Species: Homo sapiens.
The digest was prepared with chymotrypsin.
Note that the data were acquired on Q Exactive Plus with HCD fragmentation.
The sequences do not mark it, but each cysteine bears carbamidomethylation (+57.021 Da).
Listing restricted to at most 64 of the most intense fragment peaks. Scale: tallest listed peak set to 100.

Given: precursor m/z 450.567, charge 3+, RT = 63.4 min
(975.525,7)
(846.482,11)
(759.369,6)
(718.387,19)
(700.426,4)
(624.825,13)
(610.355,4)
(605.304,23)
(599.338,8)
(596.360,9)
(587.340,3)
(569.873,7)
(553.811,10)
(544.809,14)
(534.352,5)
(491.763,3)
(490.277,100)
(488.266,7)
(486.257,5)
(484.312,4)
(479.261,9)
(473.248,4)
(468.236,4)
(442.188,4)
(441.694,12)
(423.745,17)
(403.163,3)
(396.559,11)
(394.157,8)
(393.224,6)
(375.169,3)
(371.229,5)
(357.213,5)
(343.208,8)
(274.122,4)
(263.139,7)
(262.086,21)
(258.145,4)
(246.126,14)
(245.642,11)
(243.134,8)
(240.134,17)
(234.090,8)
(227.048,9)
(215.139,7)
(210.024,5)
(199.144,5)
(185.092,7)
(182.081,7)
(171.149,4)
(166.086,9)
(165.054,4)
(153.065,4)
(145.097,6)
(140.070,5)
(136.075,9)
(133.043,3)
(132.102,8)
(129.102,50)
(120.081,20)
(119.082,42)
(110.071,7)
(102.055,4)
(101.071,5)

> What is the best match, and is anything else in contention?
1) TCIEKIDPARF (almost certain, 99%)

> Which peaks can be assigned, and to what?
102.055 = imm E | 120.081 = imm F | 133.043 = imm C(cam) | 166.086 = y1 | 215.139 = IE-CO internal | 234.090 = a2 | 240.134 = EK-H2O internal | 243.134 = IE internal | 245.642 = y4 2+ | 246.126 = CI-CO internal | 258.145 = EK internal | 262.086 = b2 | 274.122 = CI internal | 357.213 = KID internal | 371.229 = IEK internal | 375.169 = b3 | 393.224 = y3 | 403.163 = CIE internal | 423.745 = y7 2+ | 473.248 = y4-NH3 | 479.261 = y8-H2O 2+ | 484.312 = IEKI internal | 486.257 = EKID internal | 488.266 = y8 2+ | 490.277 = y4 | 544.809 = y9 2+ | 605.304 = y5 | 624.825 = y10 2+ | 718.387 = y6 | 846.482 = y7 | 975.525 = y8

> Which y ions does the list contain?
y1, y3, y4, y5, y6, y7, y8, y9 and y10.

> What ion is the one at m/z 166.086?
What appears at m/z 166.086 is y1, namely the last residue (F), charge 1+.